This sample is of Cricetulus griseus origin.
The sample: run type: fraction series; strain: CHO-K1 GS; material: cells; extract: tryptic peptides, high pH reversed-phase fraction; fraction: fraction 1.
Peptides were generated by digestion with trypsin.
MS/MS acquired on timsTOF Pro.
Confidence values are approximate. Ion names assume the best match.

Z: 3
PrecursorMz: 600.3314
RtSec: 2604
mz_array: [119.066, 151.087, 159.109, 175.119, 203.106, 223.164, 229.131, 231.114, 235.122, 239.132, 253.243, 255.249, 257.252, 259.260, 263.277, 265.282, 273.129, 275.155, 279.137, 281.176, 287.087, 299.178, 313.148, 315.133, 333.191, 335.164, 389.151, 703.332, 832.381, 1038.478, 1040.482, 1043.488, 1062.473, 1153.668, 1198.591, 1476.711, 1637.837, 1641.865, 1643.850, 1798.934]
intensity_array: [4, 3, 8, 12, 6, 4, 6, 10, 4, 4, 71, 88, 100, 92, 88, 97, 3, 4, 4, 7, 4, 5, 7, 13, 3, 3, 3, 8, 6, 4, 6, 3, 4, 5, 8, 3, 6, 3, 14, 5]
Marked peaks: 175.119 is y1, 703.332 is y6, 832.381 is y7, 1153.668 is b5, 1062.473 is y9
Shortlist: {"[+304.2071]-K[+304.2071]TEEGVQEDR": "very likely, 90%"}
PTMs: a TMTpro tag on the N-terminus and a TMTpro tag on K1 | Chemical formula: C63[13C]14H129N17[15N]4O27 | Mass error: +0.3 ppm | Explained intensity: 5% | Bond coverage: 5 of 9 | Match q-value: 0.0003 | Source protein: Complex I intermediate-associated protein 30, mitochondrial (Ndufaf1, G3H103) | Position in protein: 55-64 | Residues whose order the peaks leave open: T2-E3, V6-D9